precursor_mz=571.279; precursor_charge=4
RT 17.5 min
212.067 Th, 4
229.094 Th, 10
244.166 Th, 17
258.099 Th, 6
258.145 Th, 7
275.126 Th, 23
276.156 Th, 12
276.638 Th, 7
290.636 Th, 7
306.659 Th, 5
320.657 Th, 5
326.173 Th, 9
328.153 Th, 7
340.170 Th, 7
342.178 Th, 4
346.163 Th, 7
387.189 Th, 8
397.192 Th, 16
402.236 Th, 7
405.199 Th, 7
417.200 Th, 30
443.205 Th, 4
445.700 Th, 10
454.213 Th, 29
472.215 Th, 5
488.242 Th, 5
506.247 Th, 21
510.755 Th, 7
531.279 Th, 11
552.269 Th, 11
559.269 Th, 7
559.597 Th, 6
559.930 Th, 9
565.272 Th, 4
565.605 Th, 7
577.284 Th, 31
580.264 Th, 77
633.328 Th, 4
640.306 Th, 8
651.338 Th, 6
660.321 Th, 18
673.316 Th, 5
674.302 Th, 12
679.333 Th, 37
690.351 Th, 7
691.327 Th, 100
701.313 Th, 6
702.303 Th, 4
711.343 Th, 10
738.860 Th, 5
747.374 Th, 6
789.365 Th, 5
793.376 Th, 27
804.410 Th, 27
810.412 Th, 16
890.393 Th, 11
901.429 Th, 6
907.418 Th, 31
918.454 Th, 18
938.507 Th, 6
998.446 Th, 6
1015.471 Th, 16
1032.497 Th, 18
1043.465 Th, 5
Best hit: ADREPAAVKPTENNEEESAPK (99%)
Chemical formula: C94H152N28O38
Monoisotopic mass: 2281.0822 Da
Matched intensity: 18%
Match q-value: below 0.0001
Fragment ions:
mz,ion
244.166,y2
320.657,b6(2+)
328.153,internal-PTE
397.192,b8-NH3(2+)
402.236,y4
443.205,y8-H2O(2+)
472.215,b4
531.279,y5
633.328,b12(2+)
640.306,b6
660.321,y6
690.351,b13(2+)
711.343,b7
738.860,b14-NH3(2+)
747.374,b14(2+)
789.365,y7
810.412,b8
938.507,b9
Further peaks fit a co-eluting peptide: HHAAYVNNLNATEEK [z=3] - b2 275.126, y2 276.156, b3 346.163, y3 405.199, b4 417.200, y4 506.247, y5 577.284, b5 580.264, b6 679.333, y6 691.327, b7 793.376, y7 804.410, b8 907.418, y8 918.454, y9 1032.497

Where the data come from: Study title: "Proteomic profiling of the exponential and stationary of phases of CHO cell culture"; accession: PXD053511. Organism(s): Cricetulus griseus. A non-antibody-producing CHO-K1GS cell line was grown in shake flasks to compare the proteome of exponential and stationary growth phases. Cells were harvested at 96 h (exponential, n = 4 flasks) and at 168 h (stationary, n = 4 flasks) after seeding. The sample: strain: CHO-K1GS (non-antibody producing); material: cell pellet; medium: CD FortiCHO with 4 mM L-glutamine; treatment: cycloheximide before harvest; dose: 100 µg/ml for 5 min; time: 96 h (exponential phase). The protein sample was treated with trypsin for digestion. Recorded with HCD fragmentation (instrument: Orbitrap Eclipse).